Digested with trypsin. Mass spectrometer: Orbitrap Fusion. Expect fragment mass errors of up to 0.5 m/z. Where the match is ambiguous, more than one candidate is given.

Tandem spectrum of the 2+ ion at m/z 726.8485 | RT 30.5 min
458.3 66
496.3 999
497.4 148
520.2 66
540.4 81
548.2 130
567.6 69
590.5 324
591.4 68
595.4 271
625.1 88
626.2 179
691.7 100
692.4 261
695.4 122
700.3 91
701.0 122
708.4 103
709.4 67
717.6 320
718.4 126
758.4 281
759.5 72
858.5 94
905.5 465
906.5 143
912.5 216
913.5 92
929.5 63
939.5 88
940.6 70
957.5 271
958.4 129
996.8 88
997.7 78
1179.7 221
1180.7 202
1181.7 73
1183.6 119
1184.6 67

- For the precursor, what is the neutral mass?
  1451.682 Da, calculated as (m/z − 1.00728) × 2.

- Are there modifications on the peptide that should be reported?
  Modifications to report: none.

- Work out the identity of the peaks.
  496.3	y(4)
595.4	y(5)
758.4	y(6)
905.5	y(7)
567.6	y(9)^2
625.1	y(10)^2
548.2	b(5)
695.4	b(6)
858.5	b(7)
957.5	b(8)
939.5	b(8)-18
520.2	a(5)
929.5	a(8)
717.6	precursor-18^2
497.4	y(4) isotope
759.5	y(6) isotope
906.5	y(7) isotope
958.4	b(8) isotope

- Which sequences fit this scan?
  {"GFDDIFYVPHSR": "99%"}

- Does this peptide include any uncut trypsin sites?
  No missed cleavages.